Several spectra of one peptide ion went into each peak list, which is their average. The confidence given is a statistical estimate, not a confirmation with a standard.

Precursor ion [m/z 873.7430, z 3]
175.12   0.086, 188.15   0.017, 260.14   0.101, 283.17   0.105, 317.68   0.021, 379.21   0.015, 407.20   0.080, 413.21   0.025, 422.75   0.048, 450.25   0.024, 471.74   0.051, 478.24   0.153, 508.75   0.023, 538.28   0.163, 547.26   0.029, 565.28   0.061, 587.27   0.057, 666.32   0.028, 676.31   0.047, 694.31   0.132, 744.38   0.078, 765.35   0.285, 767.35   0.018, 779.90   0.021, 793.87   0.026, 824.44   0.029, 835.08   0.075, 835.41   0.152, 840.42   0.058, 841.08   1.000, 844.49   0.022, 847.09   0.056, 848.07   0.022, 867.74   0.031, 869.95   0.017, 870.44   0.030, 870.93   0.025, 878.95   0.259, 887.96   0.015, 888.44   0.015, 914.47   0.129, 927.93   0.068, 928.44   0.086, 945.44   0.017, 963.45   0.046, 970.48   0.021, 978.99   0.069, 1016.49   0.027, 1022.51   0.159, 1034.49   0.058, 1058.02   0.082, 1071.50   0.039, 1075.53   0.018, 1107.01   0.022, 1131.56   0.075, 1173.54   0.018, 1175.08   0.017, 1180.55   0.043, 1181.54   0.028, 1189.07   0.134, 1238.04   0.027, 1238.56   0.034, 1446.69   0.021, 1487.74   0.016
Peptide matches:
#1 [+144.1021]-DFASEAPTAPLSDAC[+57.0215]PLS[+79.9663]PHRR - 99%
Calculated monoisotopic mass: 2618.2070 Da
Matched intensity: 80%
Bond coverage: 12 of 21
Marked peaks: 841.08 is precursor-98^3 | 765.35 is b6 | 878.95 is y16-98^2 | 538.28 is y9-98^2 | 1022.51 is y19-98^2 | 478.24 is b3 | 694.31 is b5 | 914.47 is y17-98^2 | 283.17 is y4^2 | 260.14 is b1 | 175.12 is y1 | 928.44 is y16^2+i | 1058.02 is y20-98^2 | 407.20 is b2 | 744.38 is y13-98^2 | 978.99 is y18-98^2 | 927.93 is y16^2 | 565.28 is b4 | 1034.49 is b9 | 587.27 is y9^2 | 471.74 is y7^2 | 422.75 is y7-98^2 | 676.31 is b5-18 | 963.45 is b8 | 1180.55 is y21^2 | 1071.50 is y19^2 | 867.74 is precursor-18^3 | 547.26 is b4-18 | 666.32 is a5 | 1016.49 is b9-18 | 413.21 is PLSD internal | 450.25 is a3 | 844.49 is y7-98 | 1107.01 is y20^2 | 317.68 is y5-98^2 | 1446.69 is b13 | 779.90 is y14-98^2 | 945.44 is b8-18 | 1487.74 is y13-98 | 379.21 is a2

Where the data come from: The material is from Mus musculus. The method of fragmentation was HCD.